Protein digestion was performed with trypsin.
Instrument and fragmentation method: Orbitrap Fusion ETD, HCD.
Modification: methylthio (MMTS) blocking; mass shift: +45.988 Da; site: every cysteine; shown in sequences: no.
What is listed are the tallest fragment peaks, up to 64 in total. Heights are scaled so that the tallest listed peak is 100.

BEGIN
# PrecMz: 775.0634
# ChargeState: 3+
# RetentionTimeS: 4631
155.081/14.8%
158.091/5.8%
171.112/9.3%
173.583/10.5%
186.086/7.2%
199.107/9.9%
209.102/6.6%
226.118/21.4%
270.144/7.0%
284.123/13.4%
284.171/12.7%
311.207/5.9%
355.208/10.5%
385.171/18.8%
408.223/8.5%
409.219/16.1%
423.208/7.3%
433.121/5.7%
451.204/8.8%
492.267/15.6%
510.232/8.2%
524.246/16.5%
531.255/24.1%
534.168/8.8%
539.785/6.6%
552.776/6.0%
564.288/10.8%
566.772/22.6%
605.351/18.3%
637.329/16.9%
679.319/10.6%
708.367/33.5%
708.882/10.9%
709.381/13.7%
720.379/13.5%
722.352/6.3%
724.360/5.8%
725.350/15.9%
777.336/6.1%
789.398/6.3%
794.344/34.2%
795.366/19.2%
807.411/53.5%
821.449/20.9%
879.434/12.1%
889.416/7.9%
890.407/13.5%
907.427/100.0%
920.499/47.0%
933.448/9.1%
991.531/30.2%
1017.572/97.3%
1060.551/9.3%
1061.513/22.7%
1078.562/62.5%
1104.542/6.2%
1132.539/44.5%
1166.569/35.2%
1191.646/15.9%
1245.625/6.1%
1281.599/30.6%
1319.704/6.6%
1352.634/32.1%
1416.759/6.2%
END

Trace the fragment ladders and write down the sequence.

In neutral form, the 3+ precursor at m/z 775.0634 has a mass of 2322.168 Da.

y series, read from the C-terminus, starting from water plus a proton (19.018):
y2 284.171: +265.153 = a gap that could be H + K
y3 355.208: +71.037 = A
y4 492.267: +137.059 = H
y5 605.351: +113.084 = L/I
y6 720.379: +115.028 = D
y7 807.411: +87.032 = S
y8 920.499: +113.088 = L/I
y9 991.531: +71.032 = A
y10 1078.562: +87.031 = S
y11 1191.646: +113.084 = L/I
y? 1319.704: +128.058 = a gap that could be Q, or A + G
y? 1416.759: +97.055 = P
MH+ minus the last y ion: 906.42 = an unresolved gap

b series | from N-terminus | start H+ (1.007):
b2 186.086: +185.079 = a gap that could be A + N, or G + Q
b? 451.204: +265.118 = a gap that could be H + Q
b? 564.288: +113.084 = L/I
b? 679.319: +115.031 = D
b? 794.344: +115.025 = D
b? 907.427: +113.083 = L/I
b? 1132.539: +225.112 = a gap that could be P + Q
b? 1245.625: +113.086 = L/I

Reading, N- to C-terminus: <185.079><265.118>LDDLP<128.058>LSALSDLHA<265.153> (unresolved stretches are given as masses). Leu and Ile weigh the same, so both are written L.

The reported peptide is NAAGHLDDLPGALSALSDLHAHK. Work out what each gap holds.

Gap 185.079 -> NA (185.080)
Gap 265.118 -> AGH (265.117)
Gap 128.058 -> GA (128.059)
Gap 265.153 -> HK (265.154)
Its calculated mass is 2322.172 Da, and the precursor gives 2322.168.

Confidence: confident, 99%
Identified fragments:
ion	m/z
b9	907.43
y10	1078.56
y7	807.41
y8	920.50
b12	1132.54
b8	794.34
y9	991.53
b11 2+	531.26
b12 2+	566.77
internal-PGA	226.12
y5	605.35
y11	1191.65
y4	492.27
internal-PG	155.08
y14 2+ iso1	709.38
b9-NH3	890.41
y6	720.38
y2	284.17
a9	879.43
y14 2+	708.88
b6	564.29
b7	679.32
y3	355.21
y10-H2O	1060.55
b5	451.20
b9-H2O	889.42
a5	423.21
b2	186.09
y13	1319.70
y10 2+	539.79
internal-HA	209.10
y7-H2O	789.40
a12	1104.54
y14	1416.76
b13	1245.63
a2	158.09